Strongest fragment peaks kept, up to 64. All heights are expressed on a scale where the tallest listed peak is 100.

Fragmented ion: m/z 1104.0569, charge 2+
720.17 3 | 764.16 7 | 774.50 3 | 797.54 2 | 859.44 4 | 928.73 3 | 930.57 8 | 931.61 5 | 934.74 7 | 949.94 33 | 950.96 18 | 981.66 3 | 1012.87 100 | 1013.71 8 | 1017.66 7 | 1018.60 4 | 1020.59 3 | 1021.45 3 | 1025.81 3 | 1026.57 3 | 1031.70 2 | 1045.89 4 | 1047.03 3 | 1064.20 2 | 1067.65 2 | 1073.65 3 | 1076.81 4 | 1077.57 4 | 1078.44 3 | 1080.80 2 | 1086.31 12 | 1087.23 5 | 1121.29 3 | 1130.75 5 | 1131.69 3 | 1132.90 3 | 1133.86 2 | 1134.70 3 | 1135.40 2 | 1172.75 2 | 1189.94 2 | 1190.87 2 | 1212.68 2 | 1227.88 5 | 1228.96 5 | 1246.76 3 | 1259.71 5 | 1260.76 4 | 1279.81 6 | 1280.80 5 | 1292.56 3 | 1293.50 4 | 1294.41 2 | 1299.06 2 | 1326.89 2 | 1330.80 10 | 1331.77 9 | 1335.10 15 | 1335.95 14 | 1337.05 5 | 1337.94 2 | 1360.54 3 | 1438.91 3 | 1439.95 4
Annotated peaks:
* 774.50 = y8
* 1017.66 = y11 +SGV
* 1130.75 = y12 +L
* 1330.80 = y14 +AE
* 859.44 = b8-H2O
* 1172.75 = b11-H2O
* 1018.60 = y11 isotope
* 1131.69 = y12 isotope
* 1331.77 = y14 isotope
Top candidate: EFLETGTVAELSGVDDLAGVGK
Reliability: good, 90%
Other candidates: none close
Modifications: none; Formula: C96H155N23O36; Intensity explained: 11%; Bond coverage: 4 of 21; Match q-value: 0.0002; Source protein: Crossover junction endonuclease MUS81-like HHH domain-containing protein (CHLRE_09g388726v5, A0A2K3DDZ0); Protein positions: 332-353; Neutral mass: 2206.099 Da; Stretches of unproven order: E1-V8, A9-E10, S12-V14, D15-K22

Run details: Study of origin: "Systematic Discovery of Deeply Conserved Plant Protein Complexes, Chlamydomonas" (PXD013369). Sample source (organism): Chlamydomonas reinhardtii. Recorded for this sample: run type: fraction series; strain: UTEX 2337 (cell wall-less); material: whole cells; extract: nuclear extract (CelLytic PN kit); method: size exclusion fractionation (BioSep-SEC-s4000), Orbitrap Fusion; fraction: 27. Proteolytic enzyme: trypsin. Expect fragment mass errors of up to 0.5 m/z.